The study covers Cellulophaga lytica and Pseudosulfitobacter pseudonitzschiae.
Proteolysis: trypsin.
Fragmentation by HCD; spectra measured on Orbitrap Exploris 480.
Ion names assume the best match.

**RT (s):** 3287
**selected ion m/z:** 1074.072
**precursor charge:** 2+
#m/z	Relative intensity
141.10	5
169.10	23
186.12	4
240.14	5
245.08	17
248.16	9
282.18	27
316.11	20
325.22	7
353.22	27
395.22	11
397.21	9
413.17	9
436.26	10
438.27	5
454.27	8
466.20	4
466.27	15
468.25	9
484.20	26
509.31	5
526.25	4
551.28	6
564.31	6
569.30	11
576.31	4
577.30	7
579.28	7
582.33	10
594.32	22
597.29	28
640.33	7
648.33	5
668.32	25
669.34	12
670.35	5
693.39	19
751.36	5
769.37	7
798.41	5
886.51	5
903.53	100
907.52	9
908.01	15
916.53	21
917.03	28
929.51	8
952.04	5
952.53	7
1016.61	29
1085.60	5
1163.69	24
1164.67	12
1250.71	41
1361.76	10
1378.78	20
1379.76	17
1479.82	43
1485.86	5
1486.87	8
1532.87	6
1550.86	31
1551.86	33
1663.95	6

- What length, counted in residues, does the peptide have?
  A total of 20 residues.

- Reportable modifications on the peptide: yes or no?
  None to report.

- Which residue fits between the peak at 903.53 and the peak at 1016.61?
  Here the gap is 113.08, a match for leucine or isoleucine (L/I) with its residue mass of 113.08.

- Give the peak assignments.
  {"y2 +TK": 248.16, "y3 +F": 395.22, "y4 +A": 466.27, "y5 +Q": 594.32, "y6 +V": 693.39, "y8 +PI": 903.53, "y9 +L": 1016.61, "y10 +F": 1163.69, "y11 +S": 1250.71, "y12 +Q": 1378.78, "y13 +T": 1479.82, "y14 +A": 1550.86, "y15 +L": 1663.95, "y17²⁺ +PA": 916.53, "y18²⁺ +A": 952.04, "b2 +DE": 245.08, "b3 +A": 316.11, "b4 +P": 413.17, "b5 +A": 484.20, "b6 +L": 597.29, "b7 +A": 668.32, "b8 +T": 769.37, "y5-H2O": 576.31, "y5-NH3": 577.30, "y8-NH3": 886.51, "y12-NH3": 1361.76, "y14-H2O": 1532.87, "y17-H2O²⁺": 907.52, "y17-NH3²⁺": 908.01, "b6-H2O": 579.28, "b8-H2O": 751.36, "a6": 569.30, "a7": 640.33, "AP-CO internal": 141.10, "AP internal": 169.10, "APA internal": 240.14, "PAL internal": 282.18, "APAL internal": 353.22, "PIVQ internal": 438.27, "PALAT internal": 454.27, "PIVQA internal": 509.31, "PALATQ internal": 582.33, "y17²⁺ M+1": 917.03, "y18²⁺ M+1": 952.53, "y14 M+1": 1551.86}

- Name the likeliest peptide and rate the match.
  {"DEAPALATQSFLPIVQAFTK": "confident"}

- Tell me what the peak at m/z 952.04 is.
  m/z 952.04 represents y18²⁺, namely the last 18 residues (APALATQSFLPIVQAFTK), charge 2+.

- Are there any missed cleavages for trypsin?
  None.